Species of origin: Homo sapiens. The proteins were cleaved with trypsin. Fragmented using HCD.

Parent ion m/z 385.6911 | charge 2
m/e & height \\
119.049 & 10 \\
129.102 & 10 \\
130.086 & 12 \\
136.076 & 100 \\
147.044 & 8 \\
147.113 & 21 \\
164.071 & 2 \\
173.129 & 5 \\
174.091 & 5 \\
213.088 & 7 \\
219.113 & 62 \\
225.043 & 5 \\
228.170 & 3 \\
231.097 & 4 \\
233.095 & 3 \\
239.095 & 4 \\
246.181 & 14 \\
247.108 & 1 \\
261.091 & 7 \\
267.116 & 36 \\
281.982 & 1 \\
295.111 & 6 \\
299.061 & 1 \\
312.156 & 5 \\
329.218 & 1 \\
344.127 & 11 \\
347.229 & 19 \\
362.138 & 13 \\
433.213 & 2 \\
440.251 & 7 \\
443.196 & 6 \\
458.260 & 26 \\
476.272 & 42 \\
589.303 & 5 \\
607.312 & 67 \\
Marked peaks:
147.113 y1 +K
246.181 y2 +V
347.229 y3 +T
476.272 y4 +E
607.312 y5 +M
295.111 b2 +YM
129.102 y1-H2O
130.086 y1-NH3
228.170 y2-H2O
329.218 y3-H2O
458.260 y4-H2O
589.303 y5-H2O
267.116 a2
213.088 internal-ET-H2O
231.097 internal-ET
233.095 internal-ME-CO
261.091 internal-ME
344.127 internal-MET-H2O
362.138 internal-MET
136.076 immonium Y
Top hit: YMETVK (almost certain, 99%)
Chemical formula: C34H55N7O11S
Monoisotopic mass: 769.3680 Da
Backbone bonds with an ion: 5 of 5
Protein match: Serine/threonine-protein kinase VRK1 (VRK1, Q99986)
Location: 302-307
Stretches of unproven order: none